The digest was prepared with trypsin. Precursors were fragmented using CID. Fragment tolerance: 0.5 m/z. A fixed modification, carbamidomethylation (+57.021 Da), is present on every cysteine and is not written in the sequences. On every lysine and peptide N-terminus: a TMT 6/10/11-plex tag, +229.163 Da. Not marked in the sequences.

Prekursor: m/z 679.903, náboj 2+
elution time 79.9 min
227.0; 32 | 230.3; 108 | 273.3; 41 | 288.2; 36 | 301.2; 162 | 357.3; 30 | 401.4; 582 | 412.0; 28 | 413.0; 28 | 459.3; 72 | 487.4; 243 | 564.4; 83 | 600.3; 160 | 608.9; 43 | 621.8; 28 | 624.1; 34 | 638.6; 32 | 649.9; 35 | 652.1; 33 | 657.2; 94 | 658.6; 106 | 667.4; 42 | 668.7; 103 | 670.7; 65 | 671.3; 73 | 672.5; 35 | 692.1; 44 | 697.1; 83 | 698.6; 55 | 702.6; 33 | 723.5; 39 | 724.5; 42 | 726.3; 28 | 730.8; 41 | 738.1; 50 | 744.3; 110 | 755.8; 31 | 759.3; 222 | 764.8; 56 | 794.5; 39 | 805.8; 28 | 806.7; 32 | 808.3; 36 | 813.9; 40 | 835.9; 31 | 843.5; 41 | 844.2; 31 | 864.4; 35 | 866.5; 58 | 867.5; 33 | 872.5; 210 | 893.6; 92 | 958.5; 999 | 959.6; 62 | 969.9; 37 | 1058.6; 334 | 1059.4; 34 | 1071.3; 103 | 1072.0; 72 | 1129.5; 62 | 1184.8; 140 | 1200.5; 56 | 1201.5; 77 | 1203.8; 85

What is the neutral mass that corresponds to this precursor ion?
First m/z − 1.00728, then × 2: 1357.791 Da.

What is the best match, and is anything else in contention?
AWIGSVDILR
How sure: confident

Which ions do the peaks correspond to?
[(288.2, "y2"), (401.4, "y3"), (759.3, "y7"), (872.5, "y8"), (1058.6, "y9"), (301.2, "b1"), (487.4, "b2"), (600.3, "b3"), (657.2, "b4"), (744.3, "b5"), (843.5, "b6"), (958.5, "b7"), (1184.8, "b9"), (726.3, "b5-H2O"), (273.3, "a1"), (459.3, "a2"), (959.6, "b7 isotope")]

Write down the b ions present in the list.
b1, b2, b3, b4, b5, b6, b7 and b9.

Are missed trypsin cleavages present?
The peptide contains none.

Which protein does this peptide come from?
Protein-glutamine gamma-glutamyltransferase 2 (Tgm2, P21981, Mus musculus), residues 253 to 262.